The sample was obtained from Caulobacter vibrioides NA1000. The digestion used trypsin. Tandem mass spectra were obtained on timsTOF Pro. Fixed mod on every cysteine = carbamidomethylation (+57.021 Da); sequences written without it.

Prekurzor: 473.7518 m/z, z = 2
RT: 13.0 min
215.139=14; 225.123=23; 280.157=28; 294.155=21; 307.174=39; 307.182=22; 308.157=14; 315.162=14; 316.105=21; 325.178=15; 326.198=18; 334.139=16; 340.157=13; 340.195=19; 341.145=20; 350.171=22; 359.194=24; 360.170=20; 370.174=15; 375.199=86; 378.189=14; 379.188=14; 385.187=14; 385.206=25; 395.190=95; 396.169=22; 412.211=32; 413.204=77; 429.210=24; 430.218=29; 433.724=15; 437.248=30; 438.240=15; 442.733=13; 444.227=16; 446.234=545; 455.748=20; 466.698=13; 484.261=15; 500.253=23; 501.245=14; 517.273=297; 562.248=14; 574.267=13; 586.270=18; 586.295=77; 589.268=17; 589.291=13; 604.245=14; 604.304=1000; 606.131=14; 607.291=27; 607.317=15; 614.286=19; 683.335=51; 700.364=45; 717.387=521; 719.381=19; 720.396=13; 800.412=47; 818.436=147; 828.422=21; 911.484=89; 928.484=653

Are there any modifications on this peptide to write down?
The answer is no.

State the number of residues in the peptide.
Length: 9 residues.

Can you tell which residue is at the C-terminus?
Arginine (R)

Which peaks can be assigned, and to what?
- y3+, 375.199
- y4+, 446.234
- y5+, 517.273
- y6+, 604.304
- y7+, 717.387
- y7++, 359.194
- y8+, 818.436
- y4-NH3+, 429.210
- y6-H2O+, 586.295
- y7-NH3+, 700.364
- b4-NH3+, 413.204
- b7-H2O+, 683.335
- TL internal, 215.139

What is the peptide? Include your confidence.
{"QTLSAAEAR": "99%"}

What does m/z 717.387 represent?
The peak at m/z 717.387 belongs to y7+, i.e. the last 7 residues (LSAAEAR), charge 1+.